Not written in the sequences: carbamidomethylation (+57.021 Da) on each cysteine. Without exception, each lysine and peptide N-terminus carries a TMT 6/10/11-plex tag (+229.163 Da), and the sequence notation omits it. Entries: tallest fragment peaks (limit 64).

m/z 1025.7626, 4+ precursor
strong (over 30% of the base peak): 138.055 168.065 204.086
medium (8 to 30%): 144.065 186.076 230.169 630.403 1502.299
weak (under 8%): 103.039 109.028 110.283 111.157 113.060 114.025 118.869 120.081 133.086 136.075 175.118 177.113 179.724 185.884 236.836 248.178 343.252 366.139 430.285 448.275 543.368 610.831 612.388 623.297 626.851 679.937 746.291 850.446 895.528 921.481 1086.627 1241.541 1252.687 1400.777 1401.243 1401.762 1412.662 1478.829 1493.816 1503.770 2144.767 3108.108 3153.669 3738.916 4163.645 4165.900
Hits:
#1 LSLSPPAIEDLLLSSN(HexNAc4Hex3)ASLTCTLR at M+1 (90%)
Formula: C169[13C]4H293N34[15N]O75S
Monoisotopic mass: 4098.0015 Da
Explained intensity: 77%
Backbone bonds with an ion: 9 of 23
Peak identities: 175.118 [y1], 850.446 [y7], 921.481 [y8], 343.252 [b1], 430.285 [b2], 543.368 [b3], 630.403 [b4], 895.528 [b7], 1252.687 [b10], 612.388 [b4-H2O], 138.055 [ox HexNAc fragment], 144.065 [ox HexNAc fragment], 168.065 [ox HexNAc-2H2O], 186.076 [ox HexNAc-H2O], 204.086 [ox HexNAc], 366.139 [ox HexHexNAc], 1400.777 [Y0^2], 1502.299 [Y1^2], 623.297 [int(PPAIED)], 230.169 [cleaved tag]

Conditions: The material is from Equus caballus. Recorded for this sample: material: saliva; mixed conditions: acute abdominal disease and healthy horses with pooled internal standard. The peptides come from proteins digested with trypsin. Instrument for these spectra: Q Exactive Plus.